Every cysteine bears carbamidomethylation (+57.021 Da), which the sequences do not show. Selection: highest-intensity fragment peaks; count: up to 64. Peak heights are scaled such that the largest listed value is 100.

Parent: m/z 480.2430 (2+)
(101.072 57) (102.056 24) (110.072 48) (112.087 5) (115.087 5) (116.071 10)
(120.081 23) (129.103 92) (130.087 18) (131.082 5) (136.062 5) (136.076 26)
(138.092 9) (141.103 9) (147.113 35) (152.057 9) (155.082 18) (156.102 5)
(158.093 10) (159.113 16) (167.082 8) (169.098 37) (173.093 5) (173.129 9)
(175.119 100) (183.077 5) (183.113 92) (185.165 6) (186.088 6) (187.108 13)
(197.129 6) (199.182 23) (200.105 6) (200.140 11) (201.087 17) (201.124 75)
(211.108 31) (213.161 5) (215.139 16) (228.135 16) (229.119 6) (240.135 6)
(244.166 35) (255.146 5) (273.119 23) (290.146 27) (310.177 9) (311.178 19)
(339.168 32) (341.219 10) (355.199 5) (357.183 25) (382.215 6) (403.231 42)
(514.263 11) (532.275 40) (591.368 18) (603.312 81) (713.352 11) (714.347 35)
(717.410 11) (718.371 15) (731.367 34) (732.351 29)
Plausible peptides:
1. EVQAEIDR, 0.99
Mods: none
Monoisotopic mass: 958.4720 Da
Backbone bonds with an ion: 6 of 7
Source protein: Carnitine O-acetyltransferase, mitochondrial (NCU08002, Q7SAN8)
Taxon: Neurospora crassa
Neutral mass: 958.471 Da
Residues whose order the peaks leave open: E1-V2
Peak assignments: 101.072 (imm. Q), 102.056 (a(1)), 112.087 (imm. R-NH3), 158.093 (y(1)-NH3), 173.093 (internal-AE-CO), 175.119 (y(1)), 183.077 (internal-AE-H2O), 200.105 (internal-QA), 200.140 (internal-VQ-CO), 201.087 (internal-AE), 201.124 (a(2)), 211.108 (b(2)-H2O), 228.135 (internal-VQ), 229.119 (b(2)), 273.119 (y(2)-NH3), 290.146 (y(2)), 339.168 (b(3)-H2O), 357.183 (b(3)), 403.231 (y(3)), 514.263 (y(4)-H2O), 532.275 (y(4)), 603.312 (y(5)), 713.352 (y(6)-H2O), 714.347 (y(6)-NH3), 731.367 (y(6))

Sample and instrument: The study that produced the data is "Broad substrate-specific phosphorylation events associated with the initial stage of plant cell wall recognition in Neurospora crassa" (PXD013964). This one is from Neurospora crassa. Recorded for this sample: strain: FGSC 2489; genotype: wild type; medium: Vogel's salts, pre-grown on 2% sucrose; treatment: cellobiose; dose: 0.5%; time: 2 minute. enzyme=trypsin. The data come from Q Exactive.